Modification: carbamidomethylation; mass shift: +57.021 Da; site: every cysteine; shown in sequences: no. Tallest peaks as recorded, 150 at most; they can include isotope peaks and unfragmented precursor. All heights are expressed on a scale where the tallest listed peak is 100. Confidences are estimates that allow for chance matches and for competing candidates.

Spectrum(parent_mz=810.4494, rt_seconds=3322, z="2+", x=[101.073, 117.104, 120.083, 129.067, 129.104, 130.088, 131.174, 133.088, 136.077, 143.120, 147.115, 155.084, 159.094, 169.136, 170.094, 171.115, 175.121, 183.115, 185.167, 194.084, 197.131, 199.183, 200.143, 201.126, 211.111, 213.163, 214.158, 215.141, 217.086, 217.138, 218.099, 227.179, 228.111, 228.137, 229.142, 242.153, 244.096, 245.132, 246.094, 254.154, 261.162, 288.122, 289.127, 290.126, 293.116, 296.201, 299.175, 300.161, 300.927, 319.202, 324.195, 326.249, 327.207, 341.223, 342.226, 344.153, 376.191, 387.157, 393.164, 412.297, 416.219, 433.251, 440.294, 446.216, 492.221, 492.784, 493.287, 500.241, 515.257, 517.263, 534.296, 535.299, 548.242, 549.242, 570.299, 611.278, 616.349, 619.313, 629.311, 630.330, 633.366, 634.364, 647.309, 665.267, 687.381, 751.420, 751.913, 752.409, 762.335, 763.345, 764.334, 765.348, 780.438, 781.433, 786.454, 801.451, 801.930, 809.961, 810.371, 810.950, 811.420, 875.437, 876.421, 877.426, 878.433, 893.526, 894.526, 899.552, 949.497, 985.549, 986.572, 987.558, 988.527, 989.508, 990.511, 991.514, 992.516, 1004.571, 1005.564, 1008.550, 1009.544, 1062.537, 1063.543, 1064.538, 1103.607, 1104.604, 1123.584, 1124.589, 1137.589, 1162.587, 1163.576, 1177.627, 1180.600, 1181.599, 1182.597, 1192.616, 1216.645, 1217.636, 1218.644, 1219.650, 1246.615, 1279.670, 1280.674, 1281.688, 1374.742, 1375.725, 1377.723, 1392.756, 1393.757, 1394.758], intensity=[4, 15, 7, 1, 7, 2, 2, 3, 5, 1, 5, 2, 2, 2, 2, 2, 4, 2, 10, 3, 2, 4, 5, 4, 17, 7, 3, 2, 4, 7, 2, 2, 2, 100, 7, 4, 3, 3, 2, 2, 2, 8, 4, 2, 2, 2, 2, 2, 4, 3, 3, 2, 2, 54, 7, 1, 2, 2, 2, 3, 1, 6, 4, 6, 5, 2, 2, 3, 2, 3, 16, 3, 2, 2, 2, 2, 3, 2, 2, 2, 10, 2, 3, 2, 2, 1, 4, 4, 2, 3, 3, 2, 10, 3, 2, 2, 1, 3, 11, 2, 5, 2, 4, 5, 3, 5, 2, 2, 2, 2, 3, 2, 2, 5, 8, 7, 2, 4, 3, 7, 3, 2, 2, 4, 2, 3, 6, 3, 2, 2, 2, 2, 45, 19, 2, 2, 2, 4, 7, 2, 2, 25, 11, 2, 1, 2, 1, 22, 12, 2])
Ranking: {"VQLVGDDLFVTNTAK": "secure, 99%"}
Elemental formula: C72H118N18O24 | Calculated monoisotopic mass: 1618.8566 Da | Error: +17.0 ppm | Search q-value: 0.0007 | Source protein: Enolase (eno, A0AAW9JYH5) | Protein positions: 312-326 | Protein's organism: Carnobacterium maltaromaticum
Peak identities: 101.073 -> Imm-Q; 120.083 -> Imm-F; 129.104 -> y1-H2O; 130.088 -> y1-NH3; 147.115 -> y1; 185.167 -> int(LV-CO); 200.143 -> a2; 201.126 -> y2-NH3; 211.111 -> b2-NH3; 213.163 -> int(LV); 214.158 -> int(QL-CO); 228.137 -> b2; 229.142 -> b2 13C; 242.153 -> int(QL); 261.162 -> int(LF); 319.202 -> y3; 324.195 -> b3-NH3; 341.223 -> b3; 342.226 -> b3 13C; 344.153 -> int(DDL); 376.191 -> int(DLF); 387.157 -> int(VGDD); 412.297 -> a4; 416.219 -> y4-NH3; 433.251 -> y4; 440.294 -> b4; 517.263 -> y5-NH3; 534.296 -> y5; 535.299 -> y5 13C; 633.366 -> y6; 634.364 -> y6 13C; 751.913 -> y14-H2O^2; 752.409 -> y14-H2O^2 13C; 780.438 -> y7; 801.930 -> parent-NH3^2; 893.526 -> y8; 894.526 -> y8 13C; 1008.550 -> y9; 1009.544 -> y9 13C; 1123.584 -> y10; 1124.589 -> y10 13C; 1162.587 -> y11-H2O; 1163.576 -> y11-NH3; 1180.600 -> y11; 1181.599 -> y11 13C; 1182.597 -> y11 13C2; 1279.670 -> y12; 1280.674 -> y12 13C; 1281.688 -> y12 13C2; 1374.742 -> y13-H2O; 1375.725 -> y13-NH3; 1392.756 -> y13; 1393.757 -> y13 13C; 1394.758 -> y13 13C2

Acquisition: Conditions of this sample: material: bacterial cells; medium: meat simulation medium; time: exponential growth phase. The peptides come from proteins digested with trypsin. Setup: Q Exactive HF-X, HCD.